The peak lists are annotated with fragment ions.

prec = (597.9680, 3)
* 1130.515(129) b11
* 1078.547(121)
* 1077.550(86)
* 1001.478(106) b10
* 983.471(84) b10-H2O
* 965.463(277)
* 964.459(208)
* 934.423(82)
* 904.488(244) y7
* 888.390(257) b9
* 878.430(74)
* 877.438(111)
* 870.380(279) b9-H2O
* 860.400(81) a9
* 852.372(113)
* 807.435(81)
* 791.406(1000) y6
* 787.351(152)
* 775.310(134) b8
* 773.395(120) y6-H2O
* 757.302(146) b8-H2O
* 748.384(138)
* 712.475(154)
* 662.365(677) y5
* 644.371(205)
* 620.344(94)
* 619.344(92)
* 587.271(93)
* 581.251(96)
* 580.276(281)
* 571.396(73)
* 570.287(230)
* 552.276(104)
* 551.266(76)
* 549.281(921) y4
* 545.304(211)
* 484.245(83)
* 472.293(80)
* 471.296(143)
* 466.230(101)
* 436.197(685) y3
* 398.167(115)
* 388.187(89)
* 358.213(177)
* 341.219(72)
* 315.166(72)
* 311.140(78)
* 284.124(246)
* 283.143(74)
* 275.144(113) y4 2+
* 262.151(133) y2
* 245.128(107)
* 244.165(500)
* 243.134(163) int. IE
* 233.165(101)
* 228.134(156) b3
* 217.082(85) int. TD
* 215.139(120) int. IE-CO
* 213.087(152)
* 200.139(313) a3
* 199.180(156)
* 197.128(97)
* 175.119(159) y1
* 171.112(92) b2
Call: GLGTDEDSLIEIIC(+71.04)SR
Confidence: 0.90
Share of listed intensity explained: 53%
Cleavages seen: 10 of 15
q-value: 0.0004
Observed mass: 1790.882 Da

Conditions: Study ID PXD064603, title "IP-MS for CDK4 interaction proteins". Sample organism: Homo sapiens. Recorded for this sample: strain: HEK-293T; material: cells; genotype: Flag empty vector; treatment: anti-Flag immunoprecipitation; time: 48 h after transfection; extract: Flag M2-agarose pull-down, SDS-PAGE. Proteolysis: trypsin. Run on Orbitrap Fusion Lumos, fragmented with HCD.